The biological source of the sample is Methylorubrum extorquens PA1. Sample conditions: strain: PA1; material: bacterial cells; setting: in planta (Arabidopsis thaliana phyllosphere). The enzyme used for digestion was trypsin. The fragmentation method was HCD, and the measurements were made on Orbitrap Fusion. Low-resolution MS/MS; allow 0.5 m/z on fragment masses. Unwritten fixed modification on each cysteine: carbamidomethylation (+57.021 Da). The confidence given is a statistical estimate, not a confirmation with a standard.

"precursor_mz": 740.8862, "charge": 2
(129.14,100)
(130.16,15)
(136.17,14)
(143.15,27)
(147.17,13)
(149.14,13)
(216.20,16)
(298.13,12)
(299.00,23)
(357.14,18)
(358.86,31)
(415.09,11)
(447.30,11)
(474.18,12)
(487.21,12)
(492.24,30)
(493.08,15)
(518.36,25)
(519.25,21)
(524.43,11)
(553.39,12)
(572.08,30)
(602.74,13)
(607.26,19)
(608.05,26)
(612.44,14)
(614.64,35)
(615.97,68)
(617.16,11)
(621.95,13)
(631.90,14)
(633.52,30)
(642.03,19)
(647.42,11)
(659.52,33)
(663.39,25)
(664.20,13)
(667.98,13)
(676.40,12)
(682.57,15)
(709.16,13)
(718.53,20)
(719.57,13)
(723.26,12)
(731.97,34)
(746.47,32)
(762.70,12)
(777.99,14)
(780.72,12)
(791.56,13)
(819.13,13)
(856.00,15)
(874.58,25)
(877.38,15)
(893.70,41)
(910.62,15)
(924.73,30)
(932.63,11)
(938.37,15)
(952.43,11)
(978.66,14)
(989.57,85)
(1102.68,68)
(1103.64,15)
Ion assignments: 147.17 -> y1; 447.30 -> y4; 518.36 -> y5; 633.52 -> y6; 746.47 -> y7; 874.58 -> y8; 989.57 -> y9; 1102.68 -> y10; 615.97 -> y11(2+); 659.52 -> y12(2+); 492.24 -> b4; 129.14 -> y1-H2O; 731.97 -> p-H2O(2+)
Call: YSKLDQIN(deam)ASNVK
Chance of being right: 90%
Could also be: n/a
Modifications: deamidation on N8; Formula: C64H105N17O23; Precursor error: +0.6 ppm; Cleavages seen: 10 of 12; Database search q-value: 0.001